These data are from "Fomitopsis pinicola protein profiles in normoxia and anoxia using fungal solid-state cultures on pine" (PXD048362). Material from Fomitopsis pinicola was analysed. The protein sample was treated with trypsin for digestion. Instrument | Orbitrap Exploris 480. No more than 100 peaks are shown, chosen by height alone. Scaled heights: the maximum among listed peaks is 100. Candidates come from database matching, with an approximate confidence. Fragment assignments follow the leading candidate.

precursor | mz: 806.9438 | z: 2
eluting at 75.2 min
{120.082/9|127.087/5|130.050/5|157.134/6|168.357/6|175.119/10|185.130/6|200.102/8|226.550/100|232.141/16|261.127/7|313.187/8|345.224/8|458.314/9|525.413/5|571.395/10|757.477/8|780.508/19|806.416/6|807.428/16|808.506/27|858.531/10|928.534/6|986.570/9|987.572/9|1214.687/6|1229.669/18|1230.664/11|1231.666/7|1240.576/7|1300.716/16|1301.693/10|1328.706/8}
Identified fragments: 157.134 is a2; 175.119 is y1; 185.130 is b2; 200.102 is internal AQ; 232.141 is y2; 313.187 is b3; 345.224 is y3; 458.314 is y4; 571.395 is y5; 757.477 is y6; 858.531 is y7; 986.570 is y8; 987.572 is y8 iso1; 1229.669 is y10; 1230.664 is y10 iso1; 1231.666 is y10 iso2; 1300.716 is y11
Call: LAQANEQTWLLIGR, 99%
Modifications: none; Chemical formula: C72H117N21O21; Calculated monoisotopic mass: 1611.8733 Da; Precursor mass error: -0.2 ppm; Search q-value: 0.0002; Observed mass: 1611.873 Da; Order taken from the database: L1-A2, N5-E6